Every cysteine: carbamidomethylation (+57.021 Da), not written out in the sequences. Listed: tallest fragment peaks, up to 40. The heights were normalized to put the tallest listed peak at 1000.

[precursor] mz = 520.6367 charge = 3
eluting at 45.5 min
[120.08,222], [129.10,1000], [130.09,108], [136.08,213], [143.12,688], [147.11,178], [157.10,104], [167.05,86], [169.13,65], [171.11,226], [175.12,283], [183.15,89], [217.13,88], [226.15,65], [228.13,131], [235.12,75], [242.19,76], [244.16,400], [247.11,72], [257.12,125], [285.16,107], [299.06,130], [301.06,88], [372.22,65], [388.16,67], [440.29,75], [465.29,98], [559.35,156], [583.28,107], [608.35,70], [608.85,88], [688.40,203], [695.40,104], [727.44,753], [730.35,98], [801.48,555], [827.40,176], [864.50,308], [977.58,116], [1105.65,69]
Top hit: AVGVQQLHPTLIQR
Reliability: firm
Modifications: none
Formula: C69H118N22O19
Calculated monoisotopic mass: 1558.8944 Da
Mass error: -3.9 ppm
Explained intensity: 38%
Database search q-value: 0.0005
Neutral mass: 1558.888 Da
Fragment matches:
| m/z | ion |
|---|---|
| 175.12 | y1+ |
| 727.44 | y6+ |
| 864.50 | y7+ |
| 977.58 | y8+ |
| 1105.65 | y9+ |
| 695.40 | y12++ |
| 171.11 | b2+ |
| 228.13 | b3+ |
| 608.35 | y10-H2O++ |
| 608.85 | y10-NH3++ |
| 143.12 | a2+ |
| 285.16 | int. GVQ |

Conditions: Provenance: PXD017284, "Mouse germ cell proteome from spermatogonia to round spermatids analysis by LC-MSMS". The sample derives from Mus musculus. Enzymatic digestion was performed using trypsin. Setup: Q Exactive HF, HCD.